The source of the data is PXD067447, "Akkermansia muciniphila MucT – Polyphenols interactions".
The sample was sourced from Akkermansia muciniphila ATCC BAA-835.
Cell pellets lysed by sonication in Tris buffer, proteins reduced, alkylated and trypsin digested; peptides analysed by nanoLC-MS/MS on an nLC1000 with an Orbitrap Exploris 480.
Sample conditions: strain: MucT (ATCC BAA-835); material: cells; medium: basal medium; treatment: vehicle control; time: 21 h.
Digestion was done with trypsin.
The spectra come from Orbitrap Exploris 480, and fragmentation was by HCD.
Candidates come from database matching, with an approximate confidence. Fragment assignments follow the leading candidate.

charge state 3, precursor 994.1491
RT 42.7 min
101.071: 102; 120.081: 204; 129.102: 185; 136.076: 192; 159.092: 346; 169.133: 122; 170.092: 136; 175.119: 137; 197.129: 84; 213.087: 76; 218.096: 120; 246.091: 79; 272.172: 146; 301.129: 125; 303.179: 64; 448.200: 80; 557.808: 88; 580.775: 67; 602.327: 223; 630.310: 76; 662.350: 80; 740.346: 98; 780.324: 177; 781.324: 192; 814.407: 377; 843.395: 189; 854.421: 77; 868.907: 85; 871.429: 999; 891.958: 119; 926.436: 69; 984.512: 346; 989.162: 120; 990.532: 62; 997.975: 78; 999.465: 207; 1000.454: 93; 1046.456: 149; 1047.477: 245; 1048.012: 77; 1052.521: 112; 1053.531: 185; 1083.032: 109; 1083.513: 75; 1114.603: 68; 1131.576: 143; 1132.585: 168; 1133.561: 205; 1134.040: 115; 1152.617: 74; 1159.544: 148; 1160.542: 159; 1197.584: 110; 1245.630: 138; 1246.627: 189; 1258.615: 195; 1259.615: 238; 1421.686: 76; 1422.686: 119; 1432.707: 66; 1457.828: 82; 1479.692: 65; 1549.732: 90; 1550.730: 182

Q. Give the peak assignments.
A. 175.12 -> y1+ +R, 303.18 -> y2+ +Q, 602.33 -> y5+ +GEI, 814.41 -> y7+ +PD, 871.43 -> y8+ +G, 984.51 -> y9+ +I, 1131.58 -> y10+ +F, 1245.63 -> y11+ +N, 1046.46 -> b10+, 1159.54 -> b11+ +I, 1258.62 -> b12+ +V, 1421.69 -> b13+ +Y, 1549.73 -> b15+ +GA, 1052.52 -> y19-NH3++, 213.09 -> int PD, 301.13 -> int WN, 448.20 -> int WNF, 101.07 -> imm(Q), 120.08 -> imm(F), 136.08 -> imm(Y), 159.09 -> imm(W), 1132.59 -> y10+ 13C, 1160.54 -> b11+ 13C, 1246.63 -> y11+ 13C, 1259.62 -> b12+ 13C, 1422.69 -> b13+ 13C

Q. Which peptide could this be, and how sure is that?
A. AFADSRPDADIVYGAWNFIGPDGEIQR (very high)

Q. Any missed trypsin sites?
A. It has none.

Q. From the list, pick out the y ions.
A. y1, y2, y5, y7, y8, y9, y10 and y11.

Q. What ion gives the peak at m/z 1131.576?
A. m/z 1131.576 is identified as y10+, representing the last 10 residues (FIGPDGEIQR), charge 1+.